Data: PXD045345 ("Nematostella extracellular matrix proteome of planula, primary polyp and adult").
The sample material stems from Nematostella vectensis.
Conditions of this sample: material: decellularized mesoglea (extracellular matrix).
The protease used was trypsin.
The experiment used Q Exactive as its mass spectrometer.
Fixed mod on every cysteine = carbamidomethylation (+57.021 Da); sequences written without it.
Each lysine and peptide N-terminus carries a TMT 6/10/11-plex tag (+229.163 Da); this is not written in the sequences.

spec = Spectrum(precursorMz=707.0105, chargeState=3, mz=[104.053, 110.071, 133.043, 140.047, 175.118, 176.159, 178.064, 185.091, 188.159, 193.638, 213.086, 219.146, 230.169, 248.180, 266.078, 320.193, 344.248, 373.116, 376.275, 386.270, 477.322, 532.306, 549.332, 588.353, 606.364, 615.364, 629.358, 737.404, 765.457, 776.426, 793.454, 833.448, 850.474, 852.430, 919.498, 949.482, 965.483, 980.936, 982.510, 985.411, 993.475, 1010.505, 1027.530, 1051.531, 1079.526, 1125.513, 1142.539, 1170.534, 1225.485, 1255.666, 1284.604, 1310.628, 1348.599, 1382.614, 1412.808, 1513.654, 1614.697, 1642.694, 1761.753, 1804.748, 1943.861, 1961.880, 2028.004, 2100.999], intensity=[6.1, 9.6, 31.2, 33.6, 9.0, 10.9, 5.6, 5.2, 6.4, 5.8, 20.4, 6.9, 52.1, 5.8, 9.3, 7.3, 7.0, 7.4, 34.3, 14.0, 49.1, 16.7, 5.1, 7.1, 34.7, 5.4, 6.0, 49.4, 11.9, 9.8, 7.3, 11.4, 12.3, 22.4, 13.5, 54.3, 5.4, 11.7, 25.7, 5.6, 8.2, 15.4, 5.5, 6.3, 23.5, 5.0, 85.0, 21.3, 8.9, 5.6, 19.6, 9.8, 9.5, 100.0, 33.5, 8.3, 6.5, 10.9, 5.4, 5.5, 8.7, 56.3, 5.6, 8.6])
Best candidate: RYPFGCCPDMETK (confidence 99%)
Mods: only the fixed ones; Precursor mass error: -0.3 ppm; Matched intensity: 67%; Backbone bonds with an ion: 11 of 12; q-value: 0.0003
Assignments: 376.275 -> y1+, 477.322 -> y2+, 606.364 -> y3+, 737.404 -> y4+, 852.430 -> y5+, 949.482 -> y6+, 386.270 -> b1+, 193.638 -> b1++, 549.332 -> b2+, 793.454 -> b4+, 850.474 -> b5+, 1010.505 -> b6+, 1170.534 -> b7+, 1382.614 -> b9+, 1513.654 -> b10+, 1642.694 -> b11+, 588.353 -> y3-H2O+, 532.306 -> b2-NH3+, 629.358 -> b3-NH3+, 776.426 -> b4-NH3+, 833.448 -> b5-NH3+, 993.475 -> b6-NH3+, 765.457 -> a4+, 982.510 -> a6+, 1142.539 -> a7+, 1614.697 -> a11+, 185.091 -> PD-CO internal, 213.086 -> PD internal, 373.116 -> CPD internal, 104.053 -> imm. M, 133.043 -> imm. C(cam), 230.169 -> intact tag